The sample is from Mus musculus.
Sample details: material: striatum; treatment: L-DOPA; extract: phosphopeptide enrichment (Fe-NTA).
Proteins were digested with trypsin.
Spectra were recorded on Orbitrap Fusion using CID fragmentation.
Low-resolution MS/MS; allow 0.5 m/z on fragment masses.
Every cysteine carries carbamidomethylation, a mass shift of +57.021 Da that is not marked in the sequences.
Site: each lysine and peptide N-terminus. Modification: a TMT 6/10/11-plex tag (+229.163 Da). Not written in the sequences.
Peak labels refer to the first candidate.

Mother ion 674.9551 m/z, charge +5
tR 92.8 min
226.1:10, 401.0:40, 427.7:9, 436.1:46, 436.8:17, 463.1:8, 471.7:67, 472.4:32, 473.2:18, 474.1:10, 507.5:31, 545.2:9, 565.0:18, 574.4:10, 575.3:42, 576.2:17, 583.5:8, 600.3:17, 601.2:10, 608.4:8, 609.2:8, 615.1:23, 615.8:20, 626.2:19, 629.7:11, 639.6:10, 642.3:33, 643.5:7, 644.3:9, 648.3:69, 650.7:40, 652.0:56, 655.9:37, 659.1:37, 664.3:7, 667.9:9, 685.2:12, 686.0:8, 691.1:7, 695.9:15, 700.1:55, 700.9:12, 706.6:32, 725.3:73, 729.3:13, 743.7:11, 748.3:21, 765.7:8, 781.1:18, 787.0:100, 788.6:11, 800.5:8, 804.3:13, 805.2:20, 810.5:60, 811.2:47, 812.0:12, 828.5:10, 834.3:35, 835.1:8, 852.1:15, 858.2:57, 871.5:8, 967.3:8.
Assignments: y11+++ = 691.1 | y14+++ +DAT = 787.0 | y15+++ +A = 810.5 | y16+++ +A = 834.3 | y17+++ +A = 858.2 | b3 +ESE = 575.3 | b5 +PQ = 800.5 | b6 +A = 871.5 | b11++ = 650.7 | b3 isotope = 576.2
Peptide: ESEPQAAADATEVKES(+79.97)TEEKPK
Match probability: 55%
Alternative assignments: ESEPQAAADATEVKEST(+79.97)EEKPK (prob. 30%); ESEPQAAADAT(+79.97)EVKESTEEKPK (prob. 10%)
Positional isomers that this scan does not fully resolve.
Organism: Mus musculus | Measured neutral mass: 3369.739 Da